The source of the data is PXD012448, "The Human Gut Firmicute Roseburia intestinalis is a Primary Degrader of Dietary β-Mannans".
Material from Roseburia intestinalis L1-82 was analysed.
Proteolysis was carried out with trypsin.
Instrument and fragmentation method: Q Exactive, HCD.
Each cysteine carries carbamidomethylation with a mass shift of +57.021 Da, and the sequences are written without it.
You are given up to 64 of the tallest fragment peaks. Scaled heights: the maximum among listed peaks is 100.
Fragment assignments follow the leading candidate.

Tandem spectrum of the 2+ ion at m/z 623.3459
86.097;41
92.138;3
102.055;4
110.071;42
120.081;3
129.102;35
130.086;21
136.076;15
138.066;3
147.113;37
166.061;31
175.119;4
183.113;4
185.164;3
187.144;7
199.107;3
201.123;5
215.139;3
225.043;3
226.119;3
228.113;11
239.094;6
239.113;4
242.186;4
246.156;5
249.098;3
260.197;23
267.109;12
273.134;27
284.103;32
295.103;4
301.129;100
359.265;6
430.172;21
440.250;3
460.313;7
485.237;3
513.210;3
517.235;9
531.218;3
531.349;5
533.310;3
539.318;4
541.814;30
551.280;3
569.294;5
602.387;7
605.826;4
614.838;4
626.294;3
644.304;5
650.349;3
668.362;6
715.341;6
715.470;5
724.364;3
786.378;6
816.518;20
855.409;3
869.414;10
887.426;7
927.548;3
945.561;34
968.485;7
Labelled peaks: 301.129 b_2, 110.071 imm(H), 86.097 imm(L/I), 147.113 y_1, 129.102 y_1-H2O, 945.561 y_9, 541.814 y_10^2, 273.134 a_2, 260.197 y_2, 430.172 b_3, 130.086 y_1-NH3, 816.518 y_8, 136.076 imm(Y), 267.109 internal-HE, 869.414 b_8-H2O, 460.313 y_4, 968.485 b_9-H2O, 602.387 y_6, 887.426 b_8, 187.144 internal-TL-CO, 786.378 b_7, 359.265 y_3, 715.341 b_6, 715.470 y_7, 531.349 y_5, 644.304 b_5, 201.123 internal-TV, 242.186 y_2-H2O, 102.055 imm(E), 614.838 prec-NH3^2, 239.113 internal-HE-CO, 183.113 internal-TV-H2O, 927.548 y_9-H2O, 531.218 b_4, 249.098 internal-HE-H2O, 626.294 b_5-H2O, 215.139 internal-TL, 513.210 b_4-H2O
ID: YHETLAATVIK
Confidence: 99%
Mods: none
Chemical formula: C57H92N14O17
Monoisotopic mass: 1244.6765 Da
Backbone bonds with an ion: 10 of 10
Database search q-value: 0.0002
Protein's organism: Roseburia intestinalis
Observed mass: 1244.677 Da